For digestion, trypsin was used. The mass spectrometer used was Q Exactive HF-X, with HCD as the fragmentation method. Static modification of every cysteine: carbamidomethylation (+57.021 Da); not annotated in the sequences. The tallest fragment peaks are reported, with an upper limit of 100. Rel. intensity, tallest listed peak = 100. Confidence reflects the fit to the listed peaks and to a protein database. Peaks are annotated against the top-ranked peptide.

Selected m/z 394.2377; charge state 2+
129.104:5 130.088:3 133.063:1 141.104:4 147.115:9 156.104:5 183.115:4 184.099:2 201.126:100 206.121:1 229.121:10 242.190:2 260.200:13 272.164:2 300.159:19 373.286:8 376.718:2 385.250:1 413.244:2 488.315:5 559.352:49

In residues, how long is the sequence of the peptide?
7 amino acid residues.

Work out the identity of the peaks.
129.10 -> y1-H2O | 130.09 -> y1-NH3 | 147.12 -> y1 | 201.13 -> a2 | 229.12 -> b2 | 242.19 -> y2-H2O | 260.20 -> y2 | 272.16 -> a3 | 300.16 -> b3 | 373.29 -> y3 | 413.24 -> internal-IADI | 488.32 -> y4 | 559.35 -> y5

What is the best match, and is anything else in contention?
DIADILK, probability 98%

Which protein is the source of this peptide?
Small ribosomal subunit protein uS8 (rpsH, A0AAW9K143, Carnobacterium maltaromaticum), residues 35 to 41.

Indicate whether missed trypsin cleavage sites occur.
None present.